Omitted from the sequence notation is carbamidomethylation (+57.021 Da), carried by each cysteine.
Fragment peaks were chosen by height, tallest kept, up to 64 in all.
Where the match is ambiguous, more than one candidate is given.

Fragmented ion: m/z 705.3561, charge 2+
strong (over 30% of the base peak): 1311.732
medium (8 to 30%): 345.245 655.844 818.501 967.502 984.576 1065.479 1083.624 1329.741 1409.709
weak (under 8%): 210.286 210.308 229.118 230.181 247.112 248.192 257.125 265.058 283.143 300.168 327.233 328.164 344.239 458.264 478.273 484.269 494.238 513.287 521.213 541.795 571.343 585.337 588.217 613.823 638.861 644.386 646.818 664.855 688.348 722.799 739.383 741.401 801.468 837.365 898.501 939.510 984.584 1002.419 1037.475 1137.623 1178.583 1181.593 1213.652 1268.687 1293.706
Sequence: AAGGAPS(ph)PPPPVRR [0.90]
Modified residues: phosphorylation on S7
Elemental formula: C58H97N20O19P
Theoretical neutral mass: 1408.6976 Da
Bond coverage: 3 of 13
Taxon: Homo sapiens
Order taken from the database: A1-G4, P6-S7, P8-R14
Fragment annotation: 818.50 y7 | 257.13 b4 | 328.16 b5 | 801.47 y7-NH3 | 967.50 y8-H2O | 984.58 y9-H3PO4 | 585.34 y12-H3PO4²⁺ | 494.24 b7-H3PO4 | 688.35 b9-H3PO4 | 1137.62 b13-H3PO4 | 300.17 a5 | 1409.71 precursor

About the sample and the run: This one is from Homo sapiens. Digestion: trypsin. Acquisition was done on Q Exactive HF-X. The peak lists were processed by MaxQuant, which moves fragments of known charge to their 1+ m/z.